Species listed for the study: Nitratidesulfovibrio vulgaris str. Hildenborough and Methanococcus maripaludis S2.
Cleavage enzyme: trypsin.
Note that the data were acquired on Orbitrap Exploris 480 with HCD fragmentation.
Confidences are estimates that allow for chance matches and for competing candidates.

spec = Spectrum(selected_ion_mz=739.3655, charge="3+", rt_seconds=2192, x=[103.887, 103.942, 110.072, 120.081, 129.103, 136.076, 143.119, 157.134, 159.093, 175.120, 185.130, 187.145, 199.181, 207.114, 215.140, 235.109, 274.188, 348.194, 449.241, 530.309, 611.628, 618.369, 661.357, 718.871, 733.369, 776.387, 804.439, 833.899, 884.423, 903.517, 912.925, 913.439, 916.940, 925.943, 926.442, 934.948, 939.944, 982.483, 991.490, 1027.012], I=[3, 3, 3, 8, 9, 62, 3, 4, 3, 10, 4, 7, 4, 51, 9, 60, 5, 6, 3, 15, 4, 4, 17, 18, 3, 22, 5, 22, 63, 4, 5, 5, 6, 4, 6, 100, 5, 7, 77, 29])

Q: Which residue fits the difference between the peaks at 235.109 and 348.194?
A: Gap of 113.085 observed, consistent with residue mass 113.084 for leucine or isoleucine (L/I).

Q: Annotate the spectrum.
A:
ion	m/z
y1 +R	175.120
y6	804.439
y7 +V	903.517
y8++ +R	530.309
y10++ +FD	661.357
y11++ +D	718.871
y12++ +D	776.387
y13++ +D	833.899
y14++ +T	884.423
y15++ +T	934.948
y16++ +L	991.490
y17++ +A	1027.012
b2 +YA	235.109
b3 +L	348.194
b4 +T	449.241
y15-H2O++	925.943
y15-NH3++	926.442
y16-H2O++	982.483
a2	207.114
int. AL-CO	157.134
int. AL	185.130
int. LT-CO	187.145
int. LT	215.140
F immonium	120.081
Y immonium	136.076
W immonium	159.093

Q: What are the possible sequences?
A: YALTTDDDFDRVWTQTLR
P(correct): 0.99

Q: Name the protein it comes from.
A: Transferase (DVU_0348, Q72F66, Nitratidesulfovibrio vulgaris), residues 555 to 572.

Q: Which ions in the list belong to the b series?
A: b2, b3 and b4.